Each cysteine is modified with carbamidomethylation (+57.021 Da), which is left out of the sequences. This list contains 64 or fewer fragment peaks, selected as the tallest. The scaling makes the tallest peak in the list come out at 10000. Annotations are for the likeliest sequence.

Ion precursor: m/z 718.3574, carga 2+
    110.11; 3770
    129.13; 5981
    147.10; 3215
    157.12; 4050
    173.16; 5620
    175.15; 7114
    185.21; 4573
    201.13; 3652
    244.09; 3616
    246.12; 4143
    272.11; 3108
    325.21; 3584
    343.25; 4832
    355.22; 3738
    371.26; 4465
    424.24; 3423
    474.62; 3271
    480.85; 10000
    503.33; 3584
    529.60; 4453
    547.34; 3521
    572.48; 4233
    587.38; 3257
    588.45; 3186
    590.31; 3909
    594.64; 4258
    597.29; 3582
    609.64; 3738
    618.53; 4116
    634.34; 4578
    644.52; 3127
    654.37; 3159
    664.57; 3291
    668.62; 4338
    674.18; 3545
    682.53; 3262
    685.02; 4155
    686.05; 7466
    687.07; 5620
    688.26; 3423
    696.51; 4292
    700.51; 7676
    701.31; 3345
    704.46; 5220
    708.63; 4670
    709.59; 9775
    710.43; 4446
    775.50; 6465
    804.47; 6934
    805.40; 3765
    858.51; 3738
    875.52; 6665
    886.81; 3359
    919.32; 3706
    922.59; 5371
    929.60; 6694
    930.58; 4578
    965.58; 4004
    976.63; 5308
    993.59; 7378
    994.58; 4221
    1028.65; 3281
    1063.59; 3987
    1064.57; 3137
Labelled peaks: y1 +R at 175.15, y2 +A at 246.12, y5 +GED at 547.34, y6 +S at 634.34, y8 +GL at 804.47, y9 +A at 875.52, y10 +T at 976.63, y11 +S at 1063.59, y13^2+ +TA at 618.53, b2 +SL at 201.13, b4-18 at 355.22, a2 at 173.16, p-18^2+ at 709.59, y8 iso1 at 805.40, y11 iso1 at 1064.57
Match: SLTASTAGLSGEDAR
Estimated probability: 98%
Chemical formula: C57H98N18O25; Precursor error: +3.6 ppm; Intensity explained: 26%; Backbone bonds with an ion: 9 of 14; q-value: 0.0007; From protein: 3'-5' exonuclease domain-containing protein (TGME49_246970, S8ENK1); Observed mass: 1434.700 Da

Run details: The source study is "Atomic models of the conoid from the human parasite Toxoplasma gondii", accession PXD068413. Sample source (organism): Toxoplasma gondii. enzyme=trypsin. Source instrument: Orbitrap Eclipse. MS2 resolution: low (0.5 m/z tolerance).